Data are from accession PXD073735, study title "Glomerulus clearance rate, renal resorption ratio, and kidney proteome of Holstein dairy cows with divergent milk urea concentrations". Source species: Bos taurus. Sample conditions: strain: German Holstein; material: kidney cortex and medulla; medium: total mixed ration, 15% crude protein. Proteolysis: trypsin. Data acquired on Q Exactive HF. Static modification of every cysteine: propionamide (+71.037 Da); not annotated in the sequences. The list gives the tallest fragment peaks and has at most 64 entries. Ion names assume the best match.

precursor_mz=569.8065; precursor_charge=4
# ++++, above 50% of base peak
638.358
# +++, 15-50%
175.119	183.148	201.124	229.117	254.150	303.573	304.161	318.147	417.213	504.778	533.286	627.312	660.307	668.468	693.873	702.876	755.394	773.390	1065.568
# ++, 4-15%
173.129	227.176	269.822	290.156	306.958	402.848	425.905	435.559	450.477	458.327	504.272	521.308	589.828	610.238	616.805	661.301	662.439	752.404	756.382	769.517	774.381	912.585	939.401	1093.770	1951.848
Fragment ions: y1 +R at 175.119, y2 +E at 304.161, y5 +PPE at 627.312, y6 +K at 755.394, y9^2 +PGV at 504.778, y10 +G at 1065.568, y10^2 at 533.286, y11^2 +L at 589.828, y12^2 +P at 638.358, y12^3 at 425.905, y13^2 +E at 702.876, y14^2 +V at 752.404, b3 +M(+15.99)GL at 318.147, b4 +V at 417.213, b6 +DQ at 660.307, b7 +L at 773.390, y13-H2O^2 at 693.873, b3-CH4SO at 254.150, a3 at 290.156, internal VE-CO at 201.124, internal VE at 229.117, internal PLGPGV at 521.308
Matches:
* M(+15.99)GLVDQLVEPLGPGVKPPEER | 0.99
Molecular formula: C100H166N26O32S | Calculated mass: 2275.1882 Da | Error: +3.8 ppm | Cleavages seen: 13 of 20 | Precursor neutral mass: 2275.197 Da | Residues the ladder does not order: M1-L3, D5-Q6, P13-V15, P17-E19